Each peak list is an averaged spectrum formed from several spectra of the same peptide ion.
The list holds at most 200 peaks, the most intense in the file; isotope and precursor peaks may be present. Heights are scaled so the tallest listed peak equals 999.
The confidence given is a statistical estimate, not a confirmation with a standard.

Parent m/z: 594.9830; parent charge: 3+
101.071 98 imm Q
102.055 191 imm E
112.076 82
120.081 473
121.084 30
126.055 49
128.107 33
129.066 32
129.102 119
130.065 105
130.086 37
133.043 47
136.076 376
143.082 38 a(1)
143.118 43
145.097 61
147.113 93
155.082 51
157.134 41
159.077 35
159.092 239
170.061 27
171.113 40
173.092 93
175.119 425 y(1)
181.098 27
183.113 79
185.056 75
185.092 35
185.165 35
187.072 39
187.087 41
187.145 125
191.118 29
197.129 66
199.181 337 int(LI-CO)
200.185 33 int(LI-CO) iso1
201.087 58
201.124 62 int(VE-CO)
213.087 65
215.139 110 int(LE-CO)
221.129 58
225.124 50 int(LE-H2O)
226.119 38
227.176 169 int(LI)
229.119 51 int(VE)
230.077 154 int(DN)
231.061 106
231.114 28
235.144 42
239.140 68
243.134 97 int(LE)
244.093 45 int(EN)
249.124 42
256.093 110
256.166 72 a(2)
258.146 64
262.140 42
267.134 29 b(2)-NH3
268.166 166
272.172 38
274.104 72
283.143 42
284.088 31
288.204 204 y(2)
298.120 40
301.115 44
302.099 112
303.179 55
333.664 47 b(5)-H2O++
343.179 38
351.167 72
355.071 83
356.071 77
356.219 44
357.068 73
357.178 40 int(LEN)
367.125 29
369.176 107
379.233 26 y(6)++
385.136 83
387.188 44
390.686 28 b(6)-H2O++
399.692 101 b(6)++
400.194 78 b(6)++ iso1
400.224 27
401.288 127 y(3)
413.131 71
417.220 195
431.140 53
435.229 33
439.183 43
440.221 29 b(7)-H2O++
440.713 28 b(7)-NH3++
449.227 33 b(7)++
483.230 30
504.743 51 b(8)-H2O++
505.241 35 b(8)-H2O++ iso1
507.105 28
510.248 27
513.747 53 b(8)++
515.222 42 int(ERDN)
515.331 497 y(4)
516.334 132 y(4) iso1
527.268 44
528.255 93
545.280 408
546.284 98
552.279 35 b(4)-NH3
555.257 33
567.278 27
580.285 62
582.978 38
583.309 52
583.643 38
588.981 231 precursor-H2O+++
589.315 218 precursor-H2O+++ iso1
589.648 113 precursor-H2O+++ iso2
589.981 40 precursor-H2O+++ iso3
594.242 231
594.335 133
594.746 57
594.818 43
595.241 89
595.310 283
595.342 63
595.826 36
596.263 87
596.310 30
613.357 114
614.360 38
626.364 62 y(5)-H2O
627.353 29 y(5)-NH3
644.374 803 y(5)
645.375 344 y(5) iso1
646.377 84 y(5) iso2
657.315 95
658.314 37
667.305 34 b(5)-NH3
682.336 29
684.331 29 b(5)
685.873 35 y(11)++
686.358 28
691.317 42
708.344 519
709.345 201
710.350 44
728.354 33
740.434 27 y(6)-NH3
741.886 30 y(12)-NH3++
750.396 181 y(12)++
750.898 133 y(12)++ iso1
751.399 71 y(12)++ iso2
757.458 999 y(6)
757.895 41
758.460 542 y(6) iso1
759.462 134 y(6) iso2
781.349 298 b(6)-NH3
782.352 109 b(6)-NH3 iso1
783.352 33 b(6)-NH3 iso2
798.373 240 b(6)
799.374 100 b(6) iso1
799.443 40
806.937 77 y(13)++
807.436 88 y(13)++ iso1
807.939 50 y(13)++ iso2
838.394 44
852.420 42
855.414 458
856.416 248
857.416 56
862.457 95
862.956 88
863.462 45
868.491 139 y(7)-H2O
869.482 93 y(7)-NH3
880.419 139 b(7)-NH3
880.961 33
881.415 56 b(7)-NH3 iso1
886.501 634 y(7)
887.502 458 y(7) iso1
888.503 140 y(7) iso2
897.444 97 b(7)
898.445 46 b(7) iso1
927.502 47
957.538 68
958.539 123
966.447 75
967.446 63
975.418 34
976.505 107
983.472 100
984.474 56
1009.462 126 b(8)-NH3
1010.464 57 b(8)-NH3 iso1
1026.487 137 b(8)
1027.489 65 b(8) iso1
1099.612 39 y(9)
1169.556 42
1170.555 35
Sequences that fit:
1. [Acetyl]-QLERDNVELENLIR - 0.99
Calculated monoisotopic mass: 1781.9272 Da; Bonds covered: 12 of 13

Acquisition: Sample: Homo sapiens. For these spectra the fragmentation method was HCD.